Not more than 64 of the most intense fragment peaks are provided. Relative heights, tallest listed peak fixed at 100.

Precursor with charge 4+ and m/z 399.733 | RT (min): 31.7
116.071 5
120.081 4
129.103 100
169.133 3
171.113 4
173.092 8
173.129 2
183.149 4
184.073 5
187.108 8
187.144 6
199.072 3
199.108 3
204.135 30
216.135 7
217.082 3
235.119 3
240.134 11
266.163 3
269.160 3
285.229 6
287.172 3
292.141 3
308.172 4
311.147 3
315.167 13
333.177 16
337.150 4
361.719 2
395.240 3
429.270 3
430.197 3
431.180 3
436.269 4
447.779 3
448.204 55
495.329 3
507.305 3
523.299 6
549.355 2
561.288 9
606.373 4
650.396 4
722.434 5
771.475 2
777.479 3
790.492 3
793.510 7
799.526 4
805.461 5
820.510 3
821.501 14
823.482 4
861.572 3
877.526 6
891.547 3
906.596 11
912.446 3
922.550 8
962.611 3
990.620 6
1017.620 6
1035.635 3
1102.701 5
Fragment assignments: 204.14 = y2, 333.18 = y3, 448.20 = y4, 561.29 = y5, 216.14 = b2, 287.17 = b3, 523.30 = b5, 722.43 = b7, 361.72 = b7++, 821.50 = b8, 1035.64 = b10, 187.11 = y2-NH3, 315.17 = y3-H2O, 430.20 = y4-H2O, 431.18 = y4-NH3, 199.11 = b2-NH3, 269.16 = b3-H2O, 1017.62 = b10-H2O, 793.51 = a8, 308.17 = int AVH, 436.27 = int KAVH
Putative peptide: SKAVHKAVLTIDEKG, very high
PTMs: none
Molecular formula: C70H122N20O22
Monoisotopic mass: 1594.9043 Da
Share of listed intensity explained: 42%
Bond coverage: 9 of 14
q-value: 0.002
Species: Homo sapiens
Observed mass: 1594.903 Da

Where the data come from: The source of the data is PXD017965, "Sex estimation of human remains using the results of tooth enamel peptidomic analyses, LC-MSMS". Sample source (organism): Homo sapiens. Conditions of this sample: material: tooth enamel (archaeological remains). Digestion protocol: none (no protease). The measurements were made on Q Exactive.